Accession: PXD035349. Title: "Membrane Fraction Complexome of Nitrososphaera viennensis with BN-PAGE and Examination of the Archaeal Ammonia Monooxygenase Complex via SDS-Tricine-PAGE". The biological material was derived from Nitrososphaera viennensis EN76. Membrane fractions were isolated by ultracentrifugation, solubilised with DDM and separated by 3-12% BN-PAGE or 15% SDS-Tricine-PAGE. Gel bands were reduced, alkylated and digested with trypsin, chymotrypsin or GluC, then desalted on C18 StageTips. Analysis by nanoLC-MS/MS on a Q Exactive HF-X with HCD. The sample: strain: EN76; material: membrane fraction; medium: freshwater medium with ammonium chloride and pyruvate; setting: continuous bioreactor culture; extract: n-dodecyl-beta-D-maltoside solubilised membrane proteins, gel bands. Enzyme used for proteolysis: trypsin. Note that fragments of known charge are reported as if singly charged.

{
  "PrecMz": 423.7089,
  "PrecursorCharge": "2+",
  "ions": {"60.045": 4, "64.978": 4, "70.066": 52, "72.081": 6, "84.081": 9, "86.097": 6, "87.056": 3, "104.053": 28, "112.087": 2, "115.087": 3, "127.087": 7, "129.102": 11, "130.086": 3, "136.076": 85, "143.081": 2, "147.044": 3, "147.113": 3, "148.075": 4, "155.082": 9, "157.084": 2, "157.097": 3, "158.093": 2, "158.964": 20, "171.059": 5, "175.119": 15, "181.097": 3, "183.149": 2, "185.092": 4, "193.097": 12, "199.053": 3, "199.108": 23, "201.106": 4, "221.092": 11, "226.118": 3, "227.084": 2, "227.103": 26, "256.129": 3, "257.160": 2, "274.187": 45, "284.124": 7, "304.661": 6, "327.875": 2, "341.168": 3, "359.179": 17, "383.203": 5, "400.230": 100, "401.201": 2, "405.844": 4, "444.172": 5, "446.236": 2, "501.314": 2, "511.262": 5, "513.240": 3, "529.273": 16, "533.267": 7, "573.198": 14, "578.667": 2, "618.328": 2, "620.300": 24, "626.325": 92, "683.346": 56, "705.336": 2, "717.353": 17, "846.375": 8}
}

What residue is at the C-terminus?
Arginine (R).

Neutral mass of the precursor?
Neutral mass: 845.403 Da; formula: (m/z − 1.00728) × 2.

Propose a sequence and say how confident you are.
YGPEPQR 99%

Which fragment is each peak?
175.119 y1+
400.230 y3+
529.273 y4+
626.325 y5+
683.346 y6+
221.092 b2+
158.093 y1-NH3+
383.203 y3-NH3+
511.262 y4-H2O+
304.661 y5-H2O++
193.097 a2+
127.087 int(GP-CO)
155.082 int(GP)
199.108 int(PE-CO)
226.118 int(PQ)
227.103 int(PE)
284.124 int(GPE)
70.066 imm P
112.087 imm R-NH3
136.076 imm Y

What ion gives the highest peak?
m/z 400.230 is labelled y3+, which refers to the last 3 residues (PQR), charge 1+.